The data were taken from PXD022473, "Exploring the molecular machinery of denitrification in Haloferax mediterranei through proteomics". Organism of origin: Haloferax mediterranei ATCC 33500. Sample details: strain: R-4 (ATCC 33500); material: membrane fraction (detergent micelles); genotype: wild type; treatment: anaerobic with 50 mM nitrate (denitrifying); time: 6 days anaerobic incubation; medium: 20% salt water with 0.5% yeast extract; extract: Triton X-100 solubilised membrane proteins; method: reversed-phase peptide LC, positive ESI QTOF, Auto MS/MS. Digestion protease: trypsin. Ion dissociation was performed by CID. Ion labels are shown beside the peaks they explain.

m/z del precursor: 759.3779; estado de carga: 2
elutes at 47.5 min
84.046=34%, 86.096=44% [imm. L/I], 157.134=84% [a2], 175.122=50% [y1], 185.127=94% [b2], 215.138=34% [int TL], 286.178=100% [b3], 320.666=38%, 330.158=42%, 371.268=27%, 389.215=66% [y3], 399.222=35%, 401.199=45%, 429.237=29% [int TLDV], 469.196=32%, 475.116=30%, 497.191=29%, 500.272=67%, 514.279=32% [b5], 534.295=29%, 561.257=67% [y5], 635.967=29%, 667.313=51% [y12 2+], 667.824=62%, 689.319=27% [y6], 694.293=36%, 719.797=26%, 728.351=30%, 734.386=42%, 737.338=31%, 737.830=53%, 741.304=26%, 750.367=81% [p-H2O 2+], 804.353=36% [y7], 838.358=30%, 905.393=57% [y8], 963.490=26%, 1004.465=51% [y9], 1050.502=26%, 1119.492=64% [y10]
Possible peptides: {"IATLDVTDQGDVDR": "firm, 99%"}
Calculated mass: 1516.7369 Da
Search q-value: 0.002
Source protein: SDR family oxidoreductase (yusZ4, I3R2E7)
Observed mass: 1516.741 Da
Cleavage: one end was not made by the enzyme